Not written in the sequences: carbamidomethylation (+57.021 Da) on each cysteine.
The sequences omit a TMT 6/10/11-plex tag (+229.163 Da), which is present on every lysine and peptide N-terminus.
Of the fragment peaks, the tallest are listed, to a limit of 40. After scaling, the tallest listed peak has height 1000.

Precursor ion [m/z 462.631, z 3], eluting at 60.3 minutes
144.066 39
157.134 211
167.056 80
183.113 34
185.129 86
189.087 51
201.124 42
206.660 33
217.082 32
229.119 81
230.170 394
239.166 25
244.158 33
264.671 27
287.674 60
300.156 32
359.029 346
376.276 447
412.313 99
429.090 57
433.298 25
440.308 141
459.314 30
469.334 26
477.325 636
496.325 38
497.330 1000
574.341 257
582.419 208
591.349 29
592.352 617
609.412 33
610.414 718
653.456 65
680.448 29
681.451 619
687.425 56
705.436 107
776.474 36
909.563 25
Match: PIGIALDTK, 95%
Mods: only the fixed ones
Monoisotopic mass: 1384.8695 Da
Matched intensity: 88%
Observed mass: 1384.871 Da
Order taken from the database: P1-I2
Ion assignments: y1 376.276; y2 477.325; y2(2+) 239.166; y3 592.352; y4 705.436; y5 776.474; b2 440.308; b3 497.330; b4 610.414; b5 681.451; b7 909.563; y2-H2O 459.314; y3-H2O 574.341; y3-H2O(2+) 287.674; y4-H2O 687.425; a2 412.313; a3 469.334; a4 582.419; a5 653.456; int(IA-CO) 157.134; int(IA) 185.129; int(DT-CO) 189.087; int(LD-CO) 201.124; int(DT) 217.082; int(LD) 229.119; int(ALD) 300.156; intact tag 230.170

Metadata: Taxonomy: Oreochromis niloticus niloticus. Recorded for this sample: fraction: 5. Digestion: trypsin. Acquired on Q Exactive with HCD.